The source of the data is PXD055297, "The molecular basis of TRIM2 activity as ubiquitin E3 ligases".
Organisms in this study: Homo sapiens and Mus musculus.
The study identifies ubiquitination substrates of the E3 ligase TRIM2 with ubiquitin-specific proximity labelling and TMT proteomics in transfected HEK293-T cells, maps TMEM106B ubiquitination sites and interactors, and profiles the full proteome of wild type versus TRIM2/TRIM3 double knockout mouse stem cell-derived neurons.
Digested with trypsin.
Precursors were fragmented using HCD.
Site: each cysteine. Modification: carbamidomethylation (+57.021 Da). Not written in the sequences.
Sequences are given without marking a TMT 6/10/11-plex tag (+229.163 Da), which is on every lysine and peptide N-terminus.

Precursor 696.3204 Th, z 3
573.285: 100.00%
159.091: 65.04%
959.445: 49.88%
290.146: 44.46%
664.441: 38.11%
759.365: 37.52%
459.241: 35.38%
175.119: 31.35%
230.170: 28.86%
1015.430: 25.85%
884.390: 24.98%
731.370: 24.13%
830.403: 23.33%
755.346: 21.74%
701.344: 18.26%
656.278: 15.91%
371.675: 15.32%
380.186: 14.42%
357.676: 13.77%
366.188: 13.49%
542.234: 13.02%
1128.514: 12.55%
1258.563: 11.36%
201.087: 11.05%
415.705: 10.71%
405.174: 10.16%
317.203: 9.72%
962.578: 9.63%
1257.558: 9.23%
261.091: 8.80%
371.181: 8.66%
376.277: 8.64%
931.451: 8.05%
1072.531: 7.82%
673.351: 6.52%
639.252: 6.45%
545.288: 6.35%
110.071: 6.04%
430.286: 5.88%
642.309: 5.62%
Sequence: GGDNWAELMEVNHDDR
Confidence: firm, 99%
Modified residues: only the fixed ones
Elemental formula: C84[13C]4H132N25[15N]O31S
Precursor error: +0.8 ppm
Bonds covered: 13 of 15
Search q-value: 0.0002
Taxon: Mus musculus
Order not fixed by the main ion series: G1-D3
Fragment annotation:
573.285: 100.00% = b4
159.091: 65.04% = immonium W
959.445: 49.88% = b7
290.146: 44.46% = y2
664.441: 38.11% = ?
759.365: 37.52% = b5
459.241: 35.38% = b3
175.119: 31.35% = y1
230.170: 28.86% = tag ion
1015.430: 25.85% = y8
884.390: 24.98% = y7
731.370: 24.13% = a5
830.403: 23.33% = b6
755.346: 21.74% = y6
701.344: 18.26% = ?
656.278: 15.91% = y5
371.675: 15.32% = ?
380.186: 14.42% = ?
357.676: 13.77% = ?
366.188: 13.49% = ?
542.234: 13.02% = y4
1128.514: 12.55% = y9
1258.563: 11.36% = y10 isotope
201.087: 11.05% = internal AE
415.705: 10.71% = ?
405.174: 10.16% = y3
317.203: 9.72% = ?
962.578: 9.63% = ?
1257.558: 9.23% = y10
261.091: 8.80% = internal ME
371.181: 8.66% = ?
376.277: 8.64% = ?
931.451: 8.05% = a7
1072.531: 7.82% = b8
673.351: 6.52% = ?
639.252: 6.45% = y5-17
545.288: 6.35% = a4
110.071: 6.04% = immonium H
430.286: 5.88% = ?
642.309: 5.62% = ?